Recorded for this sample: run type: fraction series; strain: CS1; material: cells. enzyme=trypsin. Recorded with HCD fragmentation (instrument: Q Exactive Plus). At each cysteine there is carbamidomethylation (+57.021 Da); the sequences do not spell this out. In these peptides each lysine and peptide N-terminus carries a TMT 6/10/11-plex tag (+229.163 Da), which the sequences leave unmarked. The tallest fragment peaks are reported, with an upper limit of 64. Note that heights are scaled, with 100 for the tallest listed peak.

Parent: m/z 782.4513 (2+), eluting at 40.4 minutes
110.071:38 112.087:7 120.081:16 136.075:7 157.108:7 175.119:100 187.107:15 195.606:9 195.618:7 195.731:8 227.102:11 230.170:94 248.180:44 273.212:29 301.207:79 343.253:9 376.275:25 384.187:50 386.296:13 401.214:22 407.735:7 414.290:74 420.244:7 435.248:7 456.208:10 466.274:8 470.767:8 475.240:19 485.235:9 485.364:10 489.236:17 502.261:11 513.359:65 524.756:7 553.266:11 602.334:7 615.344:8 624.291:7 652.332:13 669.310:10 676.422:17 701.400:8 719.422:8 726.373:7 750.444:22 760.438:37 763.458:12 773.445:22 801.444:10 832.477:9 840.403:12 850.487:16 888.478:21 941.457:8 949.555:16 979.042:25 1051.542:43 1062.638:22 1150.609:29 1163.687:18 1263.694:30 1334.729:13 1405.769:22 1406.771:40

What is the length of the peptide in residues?
Residue count: 12.

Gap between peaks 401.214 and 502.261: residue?
Between the peaks lies a gap of 101.047, matching threonine (T), for which the residue mass is 101.048.

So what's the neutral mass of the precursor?
By the relation M = (m/z − 1.00728) × 2, M is 1562.888 Da.

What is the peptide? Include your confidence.
ALVYSSVLTPER
Reliability: 99%
Runners-up: none

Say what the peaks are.
112.087: Imm-R-NH3; 136.075: Imm-Y; 157.108: y1-H2O; 175.119: y1; 187.107: int. SV; 227.102: int. PE; 230.170: cleaved tag; 273.212: a1; 301.207: b1; 384.187: y3-NH3; 386.296: a2; 401.214: y3; 414.290: b2; 485.235: y4-NH3; 485.364: a3; 502.261: y4; 513.359: b3; 615.344: y5; 676.422: b4; 763.458: b5; 773.445: prec-H2O++; 801.444: y7; 832.477: b6-H2O; 850.487: b6; 888.478: y8; 949.555: b7; 1051.542: y9; 1062.638: b8; 1150.609: y10; 1163.687: b9; 1263.694: y11

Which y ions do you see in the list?
y1, y3, y4, y5, y7, y8, y9, y10 and y11.

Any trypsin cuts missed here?
No, none.